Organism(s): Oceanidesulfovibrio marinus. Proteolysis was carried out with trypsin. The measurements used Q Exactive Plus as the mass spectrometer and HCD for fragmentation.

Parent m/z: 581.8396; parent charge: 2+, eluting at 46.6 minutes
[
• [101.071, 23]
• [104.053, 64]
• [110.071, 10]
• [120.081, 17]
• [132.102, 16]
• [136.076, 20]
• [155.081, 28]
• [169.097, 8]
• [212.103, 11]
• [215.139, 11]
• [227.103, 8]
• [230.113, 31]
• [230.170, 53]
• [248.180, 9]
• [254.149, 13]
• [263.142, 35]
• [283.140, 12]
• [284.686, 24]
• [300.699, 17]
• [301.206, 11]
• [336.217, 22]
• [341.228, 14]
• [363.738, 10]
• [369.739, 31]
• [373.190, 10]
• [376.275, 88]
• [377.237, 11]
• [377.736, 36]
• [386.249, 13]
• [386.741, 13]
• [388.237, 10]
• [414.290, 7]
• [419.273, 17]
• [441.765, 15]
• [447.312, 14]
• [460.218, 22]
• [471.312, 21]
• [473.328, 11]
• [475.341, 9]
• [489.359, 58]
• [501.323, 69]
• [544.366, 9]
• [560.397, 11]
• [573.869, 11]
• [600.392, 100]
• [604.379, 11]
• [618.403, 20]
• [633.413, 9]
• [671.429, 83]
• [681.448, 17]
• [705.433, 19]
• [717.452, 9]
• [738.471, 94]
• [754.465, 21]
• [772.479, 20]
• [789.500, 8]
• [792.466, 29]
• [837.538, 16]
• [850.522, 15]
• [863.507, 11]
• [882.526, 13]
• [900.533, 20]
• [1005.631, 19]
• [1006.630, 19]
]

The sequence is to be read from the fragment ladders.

A neutral mass of 1161.665 Da follows from the precursor at m/z 581.8396 with charge 2+.

b series, reading in from the N-terminus, initial value a proton (1.007):
b1 301.206: +300.199 = A with the terminal +229.16
b2 388.237: +87.031 = S
b3 501.323: +113.086 = L/I
b4 600.392: +99.069 = V
b5 671.429: +71.037 = A
b6 772.479: +101.050 = T
b7 900.533: +128.054 = Q
From the final b ion to the full peptide (MH+, water subtracted): 244.13 = a gap that could be F + P, or L/I + M

That gives [TMT6plex]-ASLVATQ<244.13>; these steps do not settle the rest. L = Leu or Ile.

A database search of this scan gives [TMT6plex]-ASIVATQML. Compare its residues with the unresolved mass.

ML accounts for the 244.13 gap (calc. 244.125).
The peptide's calculated mass is 1161.663 Da.

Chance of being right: 99%
Explained peaks:
101.07 immonium Q
104.05 immonium M
132.10 y1
230.17 intact tag
263.14 y2
301.21 b1
373.19 y3-H2O
388.24 b2
473.33 a3
501.32 b3
600.39 b4
671.43 b5
754.47 b6-H2O
772.48 b6
882.53 b7-H2O
900.53 b7